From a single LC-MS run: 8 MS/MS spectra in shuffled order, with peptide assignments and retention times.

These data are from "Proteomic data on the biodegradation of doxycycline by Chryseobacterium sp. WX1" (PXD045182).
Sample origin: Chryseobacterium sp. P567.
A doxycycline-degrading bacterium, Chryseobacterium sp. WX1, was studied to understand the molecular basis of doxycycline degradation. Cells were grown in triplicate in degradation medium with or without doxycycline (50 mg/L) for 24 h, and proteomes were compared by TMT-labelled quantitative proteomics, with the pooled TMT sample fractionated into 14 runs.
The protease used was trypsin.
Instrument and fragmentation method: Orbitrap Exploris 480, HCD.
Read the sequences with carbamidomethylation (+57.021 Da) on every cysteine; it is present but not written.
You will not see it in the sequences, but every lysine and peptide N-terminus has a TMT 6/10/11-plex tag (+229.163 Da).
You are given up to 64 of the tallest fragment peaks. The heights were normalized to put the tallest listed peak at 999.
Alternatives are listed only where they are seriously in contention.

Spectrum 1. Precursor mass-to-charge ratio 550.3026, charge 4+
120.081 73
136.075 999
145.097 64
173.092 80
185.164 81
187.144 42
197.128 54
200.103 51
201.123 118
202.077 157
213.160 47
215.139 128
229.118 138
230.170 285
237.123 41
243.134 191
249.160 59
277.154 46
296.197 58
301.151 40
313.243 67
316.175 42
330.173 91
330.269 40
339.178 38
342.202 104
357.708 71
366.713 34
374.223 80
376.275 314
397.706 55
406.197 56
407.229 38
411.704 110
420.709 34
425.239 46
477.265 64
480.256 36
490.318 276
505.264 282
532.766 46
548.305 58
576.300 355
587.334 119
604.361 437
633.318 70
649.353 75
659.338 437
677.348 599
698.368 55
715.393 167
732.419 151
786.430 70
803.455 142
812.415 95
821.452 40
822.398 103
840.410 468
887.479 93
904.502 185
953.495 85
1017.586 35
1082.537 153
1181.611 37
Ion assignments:
y(1)	376.275
y(2)	490.318
y(3)	604.361
y(4)	732.419
y(4)++	366.713
y(5)	803.455
y(6)	904.502
y(7)	1017.586
b(2)	374.223
b(3)	505.264
b(4)	576.300
b(5)	677.348
b(6)	840.410
b(7)	953.495
b(8)	1082.537
b(9)	1181.611
y(3)-NH3	587.334
y(4)-NH3	715.393
y(5)-NH3	786.430
y(6)-NH3	887.479
b(5)-H2O	659.338
b(6)-H2O	822.398
a(3)	477.265
a(4)	548.305
a(5)	649.353
a(6)	812.415
int(AT-CO)	145.097
int(AT)	173.092
int(VI-CO)	185.164
int(IT-CO)	187.144
int(IT-H2O)	197.128
int(AQ)	200.103
int(EV-CO)	201.123
int(VI)	213.160
int(IT)	215.139
int(EV)	229.118
int(LE)	243.134
int(YL-CO)	249.160
int(YL)	277.154
int(TAQ)	301.151
int(LEV)	342.202
int(YLE)	406.197
immonium Y	136.075
cleaved tag	230.170
Best candidate: SGMATYLEVITAQNNK
Match probability: 0.99
Retention time: 41.2 min

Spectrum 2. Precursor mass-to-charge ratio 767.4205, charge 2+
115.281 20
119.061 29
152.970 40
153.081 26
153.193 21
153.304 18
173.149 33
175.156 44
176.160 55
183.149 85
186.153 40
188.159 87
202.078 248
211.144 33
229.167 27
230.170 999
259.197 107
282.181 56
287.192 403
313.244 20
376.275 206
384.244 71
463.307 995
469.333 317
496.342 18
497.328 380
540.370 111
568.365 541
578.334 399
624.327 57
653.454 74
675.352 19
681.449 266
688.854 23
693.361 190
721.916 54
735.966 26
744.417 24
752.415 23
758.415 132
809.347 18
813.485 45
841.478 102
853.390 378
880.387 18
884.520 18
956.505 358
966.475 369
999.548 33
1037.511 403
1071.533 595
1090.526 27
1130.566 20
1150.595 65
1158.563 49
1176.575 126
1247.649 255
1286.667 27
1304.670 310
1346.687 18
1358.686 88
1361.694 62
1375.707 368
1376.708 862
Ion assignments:
y(1)	376.275
y(2)	463.307
y(3)	578.334
y(4)	693.361
y(5)	853.390
y(6)	966.475
y(7)	1037.511
y(8)	1150.595
y(9)	1247.649
y(9)++	624.327
b(1)	287.192
b(2)	384.244
b(3)	497.328
b(4)	568.365
b(5)	681.449
b(6)	841.478
b(7)	956.505
b(8)	1071.533
b(9)	1158.563
y(4)-H2O	675.352
a(1)	259.197
a(3)	469.333
a(4)	540.370
a(5)	653.454
a(6)	813.485
a(9)	1130.566
parent-H2O++	758.415
int(PI-CO)	183.149
int(PI)	211.144
int(PIA)	282.181
cleaved tag	230.170
Best candidate: GPIALCDDSK
Match probability: 0.99
Retention time: 27.8 min

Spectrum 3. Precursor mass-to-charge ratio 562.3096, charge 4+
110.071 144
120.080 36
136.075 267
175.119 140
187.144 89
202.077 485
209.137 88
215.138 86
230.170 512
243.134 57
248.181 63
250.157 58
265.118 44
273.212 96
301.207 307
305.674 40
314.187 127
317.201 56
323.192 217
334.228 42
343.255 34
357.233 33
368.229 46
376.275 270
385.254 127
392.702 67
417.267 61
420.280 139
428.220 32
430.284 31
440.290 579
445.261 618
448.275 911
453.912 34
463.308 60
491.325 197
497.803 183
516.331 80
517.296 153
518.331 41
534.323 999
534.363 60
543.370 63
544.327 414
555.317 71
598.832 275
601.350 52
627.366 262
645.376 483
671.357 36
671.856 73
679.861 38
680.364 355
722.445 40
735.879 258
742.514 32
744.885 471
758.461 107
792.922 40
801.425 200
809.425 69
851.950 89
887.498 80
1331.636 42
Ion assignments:
y(1)	175.119
y(3)	385.254
y(4)	742.514
y(5)++	440.290
y(6)++	497.803
y(7)++	555.317
y(8)++	598.832
y(9)++	680.364
y(9)+++	453.912
y(10)++	744.885
y(11)++	801.425
y(12)++	851.950
b(1)	317.201
b(2)	445.261
b(3)	544.327
b(4)	645.376
b(5)	758.461
b(6)	887.498
y(3)-NH3	368.229
y(9)-H2O++	671.357
y(9)-NH3++	671.856
y(10)-H2O++	735.879
b(4)-H2O	627.366
a(2)	417.267
a(3)	516.331
int(TI-CO)	187.144
int(TI)	215.138
int(IE)	243.134
immonium H	110.071
immonium Y	136.075
cleaved tag	230.170
Best candidate: SQVTIEYSDDHKPIR
Match probability: 0.99
Retention time: 23.2 min

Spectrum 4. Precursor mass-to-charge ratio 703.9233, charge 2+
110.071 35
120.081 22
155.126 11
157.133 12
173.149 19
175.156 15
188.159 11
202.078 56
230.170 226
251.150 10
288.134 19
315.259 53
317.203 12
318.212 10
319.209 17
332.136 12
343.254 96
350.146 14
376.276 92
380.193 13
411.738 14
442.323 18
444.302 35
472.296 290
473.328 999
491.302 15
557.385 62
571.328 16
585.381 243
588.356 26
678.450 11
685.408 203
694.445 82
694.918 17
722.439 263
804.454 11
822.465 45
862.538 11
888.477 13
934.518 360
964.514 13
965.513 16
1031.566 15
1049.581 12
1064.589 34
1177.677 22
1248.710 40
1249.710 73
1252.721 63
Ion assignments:
y(1)	376.276
y(2)	473.328
y(3)	588.356
y(4)	685.408
y(5)	822.465
y(5)++	411.738
y(7)	1064.589
b(1)	343.254
b(2)	472.296
b(3)	585.381
b(4)	722.439
b(6)	934.518
b(7)	1031.566
y(3)-NH3	571.328
y(5)-H2O	804.454
a(1)	315.259
a(2)	444.302
a(3)	557.385
a(4)	694.445
parent-H2O++	694.918
int(IH)	251.150
int(HPD)	350.146
int(EIH)	380.193
immonium H	110.071
cleaved tag	230.170
Best candidate: LEIHPDPK
Match probability: 0.99
Retention time: 24.6 min

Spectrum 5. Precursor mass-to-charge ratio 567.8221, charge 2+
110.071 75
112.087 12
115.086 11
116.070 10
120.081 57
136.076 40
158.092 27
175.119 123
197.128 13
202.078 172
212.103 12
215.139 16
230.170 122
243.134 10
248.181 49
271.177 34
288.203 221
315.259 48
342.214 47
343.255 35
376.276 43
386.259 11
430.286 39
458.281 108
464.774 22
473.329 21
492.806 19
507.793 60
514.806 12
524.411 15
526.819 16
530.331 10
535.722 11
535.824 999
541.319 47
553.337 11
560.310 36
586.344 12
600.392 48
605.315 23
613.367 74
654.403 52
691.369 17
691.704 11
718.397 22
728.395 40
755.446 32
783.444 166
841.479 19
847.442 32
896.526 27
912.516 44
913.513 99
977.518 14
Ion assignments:
y(1)	175.119
y(2)	288.203
y(4)	530.331
b(1)	343.255
b(2)	458.281
b(3)	605.315
b(4)	718.397
b(5)	847.442
y(1)-NH3	158.092
y(2)-NH3	271.177
y(5)-CH4SO	613.367
y(6)-CH4SO	728.395
b(3)-CH4SO	541.319
b(4)-CH4SO	654.403
b(5)-CH4SO	783.444
b(6)-CH4SO	896.526
a(1)	315.259
a(2)	430.286
parent-CH4SO++	535.824
immonium R-NH3	112.087
cleaved tag	230.170
Best candidate: IDM[Oxidation]IELR
Match probability: 0.99
Retention time: 29.6 min

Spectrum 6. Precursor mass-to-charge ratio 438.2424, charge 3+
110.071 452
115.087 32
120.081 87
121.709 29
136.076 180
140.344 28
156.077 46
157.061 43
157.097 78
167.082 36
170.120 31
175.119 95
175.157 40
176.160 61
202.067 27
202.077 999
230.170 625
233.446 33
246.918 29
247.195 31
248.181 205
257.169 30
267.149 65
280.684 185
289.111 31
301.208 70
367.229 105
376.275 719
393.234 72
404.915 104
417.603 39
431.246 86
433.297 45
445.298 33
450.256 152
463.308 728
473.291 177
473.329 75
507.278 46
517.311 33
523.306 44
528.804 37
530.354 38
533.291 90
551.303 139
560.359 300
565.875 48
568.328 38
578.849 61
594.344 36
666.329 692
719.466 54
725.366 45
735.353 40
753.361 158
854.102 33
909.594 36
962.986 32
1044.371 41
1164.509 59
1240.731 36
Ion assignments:
y(1)	376.275
y(2)	463.308
y(3)	560.359
y(3)++	280.684
b(1)	393.234
b(2)	450.256
b(3)	551.303
b(4)	666.329
b(5)	753.361
y(2)-H2O	445.298
b(3)-H2O	533.291
b(5)-H2O	735.353
a(3)	523.306
a(5)	725.366
immonium Y	136.076
cleaved tag	230.170
Best candidate: YGTDSPSK
Match probability: 0.99
Retention time: 18.4 min

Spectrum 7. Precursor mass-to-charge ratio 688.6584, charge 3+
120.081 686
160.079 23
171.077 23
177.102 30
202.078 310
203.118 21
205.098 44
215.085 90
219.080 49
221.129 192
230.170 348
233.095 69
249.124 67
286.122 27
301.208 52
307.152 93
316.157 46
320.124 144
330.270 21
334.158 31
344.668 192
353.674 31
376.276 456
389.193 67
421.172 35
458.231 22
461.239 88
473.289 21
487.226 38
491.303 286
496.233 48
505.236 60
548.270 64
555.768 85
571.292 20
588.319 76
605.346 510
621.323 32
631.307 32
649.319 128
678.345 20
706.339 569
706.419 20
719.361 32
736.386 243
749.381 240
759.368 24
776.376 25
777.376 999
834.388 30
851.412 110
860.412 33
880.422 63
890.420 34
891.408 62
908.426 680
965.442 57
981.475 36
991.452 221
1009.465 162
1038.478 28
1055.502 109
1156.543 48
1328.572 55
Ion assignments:
y(1)	376.276
y(2)	491.303
y(3)	605.346
y(4)	736.386
y(5)	851.412
y(7)	1055.502
b(1)	301.208
b(2)	461.239
b(3)	548.270
b(4)	649.319
b(5)	706.339
b(6)	777.376
b(7)	908.426
b(8)	1009.465
b(9)	1156.543
b(11)	1328.572
y(2)-H2O	473.289
y(3)-NH3	588.319
y(4)-NH3	719.361
y(5)-NH3	834.388
y(6)-NH3	891.408
y(7)-NH3	1038.478
b(4)-H2O	631.307
b(6)-H2O	759.368
b(8)-H2O	991.452
a(4)	621.323
a(5)	678.345
a(6)	749.381
a(7)	880.422
a(8)	981.475
int(FG-CO)	177.102
int(FG)	205.098
int(MT-H2O)	215.085
int(TF-CO)	221.129
int(MT)	233.095
int(TF)	249.124
int(FGD)	320.124
int(TFGD)	421.172
immonium F	120.081
cleaved tag	230.170
Best candidate: ACSTGAMTFGDMNDK
Match probability: 0.99
Retention time: 30.0 min

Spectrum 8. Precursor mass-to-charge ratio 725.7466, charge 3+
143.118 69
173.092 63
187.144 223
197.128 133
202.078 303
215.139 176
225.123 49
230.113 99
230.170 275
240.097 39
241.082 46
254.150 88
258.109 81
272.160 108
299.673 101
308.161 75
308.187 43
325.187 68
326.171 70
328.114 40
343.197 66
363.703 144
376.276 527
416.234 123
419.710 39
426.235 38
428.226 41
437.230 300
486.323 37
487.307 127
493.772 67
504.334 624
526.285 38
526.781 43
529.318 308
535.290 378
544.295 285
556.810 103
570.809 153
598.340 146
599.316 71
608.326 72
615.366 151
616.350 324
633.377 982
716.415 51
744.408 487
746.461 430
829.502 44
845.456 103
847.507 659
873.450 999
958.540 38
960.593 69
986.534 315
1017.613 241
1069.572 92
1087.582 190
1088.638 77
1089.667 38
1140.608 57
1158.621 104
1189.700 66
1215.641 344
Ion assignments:
y(1)	376.276
y(2)	504.334
y(3)	633.377
y(4)	746.461
y(5)	847.507
y(6)	960.593
y(7)	1017.613
y(9)	1189.700
y(11)++	716.415
b(2)	416.234
b(3)	529.318
b(4)	616.350
b(5)	744.408
b(6)	873.450
b(7)	986.534
b(8)	1087.582
b(9)	1158.621
b(10)	1215.641
y(2)-H2O	486.323
y(2)-NH3	487.307
y(3)-H2O	615.366
y(3)-H2O++	308.187
y(5)-H2O	829.502
b(4)-H2O	598.340
b(8)-H2O	1069.572
b(9)-H2O	1140.608
a(6)	845.456
a(7)	958.540
int(TA)	173.092
int(LT-CO)	187.144
int(LT-H2O)	197.128
int(LT)	215.139
int(TAG)	230.113
int(QE-H2O)	240.097
int(GIT-H2O)	254.150
int(QE)	258.109
int(GIT)	272.160
int(LTAG)	343.197
cleaved tag	230.170
Best candidate: GELSQELTAGITIEQK
Match probability: 0.99
Retention time: 37.4 min